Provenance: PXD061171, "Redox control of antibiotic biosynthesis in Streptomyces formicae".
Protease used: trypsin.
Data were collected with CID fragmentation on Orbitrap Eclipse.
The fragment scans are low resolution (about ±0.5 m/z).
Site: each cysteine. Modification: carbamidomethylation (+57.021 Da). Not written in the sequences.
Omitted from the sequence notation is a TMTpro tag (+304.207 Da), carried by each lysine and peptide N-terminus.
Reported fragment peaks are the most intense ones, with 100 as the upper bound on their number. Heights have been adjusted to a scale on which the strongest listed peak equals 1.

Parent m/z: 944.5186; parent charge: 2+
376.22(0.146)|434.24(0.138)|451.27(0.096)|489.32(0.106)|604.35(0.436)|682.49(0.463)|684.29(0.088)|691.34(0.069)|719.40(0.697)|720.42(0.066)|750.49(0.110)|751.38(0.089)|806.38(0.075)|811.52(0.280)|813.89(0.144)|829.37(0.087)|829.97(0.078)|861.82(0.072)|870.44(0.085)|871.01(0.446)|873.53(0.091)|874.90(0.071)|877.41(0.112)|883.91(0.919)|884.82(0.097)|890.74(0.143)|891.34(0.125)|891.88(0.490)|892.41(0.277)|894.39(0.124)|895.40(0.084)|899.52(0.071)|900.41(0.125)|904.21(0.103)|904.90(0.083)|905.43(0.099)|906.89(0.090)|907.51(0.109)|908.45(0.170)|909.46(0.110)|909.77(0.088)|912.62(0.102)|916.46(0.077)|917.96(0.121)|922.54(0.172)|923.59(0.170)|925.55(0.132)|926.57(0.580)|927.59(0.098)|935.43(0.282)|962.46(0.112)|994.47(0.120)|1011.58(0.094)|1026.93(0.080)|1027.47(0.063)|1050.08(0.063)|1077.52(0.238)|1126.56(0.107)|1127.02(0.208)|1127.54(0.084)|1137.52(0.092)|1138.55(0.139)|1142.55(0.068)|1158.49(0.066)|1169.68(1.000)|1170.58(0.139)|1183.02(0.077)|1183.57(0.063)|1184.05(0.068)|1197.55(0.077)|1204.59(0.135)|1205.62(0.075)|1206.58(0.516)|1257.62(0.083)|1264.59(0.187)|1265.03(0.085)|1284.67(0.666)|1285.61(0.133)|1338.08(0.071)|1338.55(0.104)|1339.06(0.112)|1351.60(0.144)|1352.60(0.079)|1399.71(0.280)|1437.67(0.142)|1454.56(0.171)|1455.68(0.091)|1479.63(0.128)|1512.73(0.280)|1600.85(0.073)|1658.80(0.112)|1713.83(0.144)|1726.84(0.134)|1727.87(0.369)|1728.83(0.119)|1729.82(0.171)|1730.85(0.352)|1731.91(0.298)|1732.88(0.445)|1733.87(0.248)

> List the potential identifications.
1. AIDDGTAEEPLALLR (confident, 99%)

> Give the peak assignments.
y6 (682.49), y7 (811.52), y9 (1011.58), y11 (1169.68), y12 (1284.67), y13 (1399.71), y14 (1512.73), b1 (376.22), b2 (489.32), b3 (604.35), b4 (719.40), b6 (877.41), b8 (1077.52), b9 (1206.58), b13 (1600.85), b14 (1713.83), y8-H2O (922.54), p-H2O²⁺ (935.43), b4 iso1 (720.42), y11 iso1 (1170.58)

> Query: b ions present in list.
b1, b2, b3, b4, b6, b8, b9, b13 and b14.